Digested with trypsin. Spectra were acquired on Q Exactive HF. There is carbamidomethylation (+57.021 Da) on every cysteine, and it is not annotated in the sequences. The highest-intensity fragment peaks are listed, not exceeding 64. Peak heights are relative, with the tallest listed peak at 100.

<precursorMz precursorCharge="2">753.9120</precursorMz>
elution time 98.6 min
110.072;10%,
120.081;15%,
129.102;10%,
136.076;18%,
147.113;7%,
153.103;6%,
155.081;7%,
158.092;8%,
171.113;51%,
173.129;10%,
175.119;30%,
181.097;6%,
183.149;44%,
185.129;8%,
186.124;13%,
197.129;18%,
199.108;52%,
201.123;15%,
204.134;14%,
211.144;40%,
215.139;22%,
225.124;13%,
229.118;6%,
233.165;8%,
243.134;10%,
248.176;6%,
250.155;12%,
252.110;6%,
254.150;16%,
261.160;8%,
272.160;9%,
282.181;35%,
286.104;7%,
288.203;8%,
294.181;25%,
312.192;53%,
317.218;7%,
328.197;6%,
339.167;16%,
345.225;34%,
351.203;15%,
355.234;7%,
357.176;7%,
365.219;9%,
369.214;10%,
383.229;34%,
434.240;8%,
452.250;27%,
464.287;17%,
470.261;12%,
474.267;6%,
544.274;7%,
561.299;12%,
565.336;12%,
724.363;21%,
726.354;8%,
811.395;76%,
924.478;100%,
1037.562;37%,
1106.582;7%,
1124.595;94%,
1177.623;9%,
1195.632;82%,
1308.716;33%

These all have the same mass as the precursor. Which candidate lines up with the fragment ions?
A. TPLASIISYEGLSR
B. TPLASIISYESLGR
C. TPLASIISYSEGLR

Best fit: C
b and y ion matches: 13 for A, 14 for B and 16 for C.

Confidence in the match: 99%
Fragment annotation: 136.08 imm(Y), 158.09 y1-NH3+, 171.11 a2+, 173.13 internal SI-CO, 175.12 y1+, 181.10 b2-H2O+, 183.15 internal PL-CO, 185.13 internal LA, 199.11 b2+, 201.12 internal SI, 211.14 internal PL, 254.15 internal LAS-H2O, 272.16 internal LAS, 282.18 internal PLA, 288.20 y2+, 294.18 b3-H2O+, 312.19 b3+, 328.20 y3-NH3+, 345.23 y3+, 355.23 a4+, 365.22 b4-H2O+, 369.21 internal PLAS, 383.23 b4+, 452.25 b5-H2O+, 470.26 b5+, 474.27 y4+, 544.27 y5-NH3+, 561.30 y5+, 565.34 b6-H2O+, 724.36 y6+, 811.40 y7+, 924.48 y8+, 1037.56 y9+, 1106.58 y10-H2O+, 1124.60 y10+, 1177.62 y11-H2O+, 1195.63 y11+, 1308.72 y12+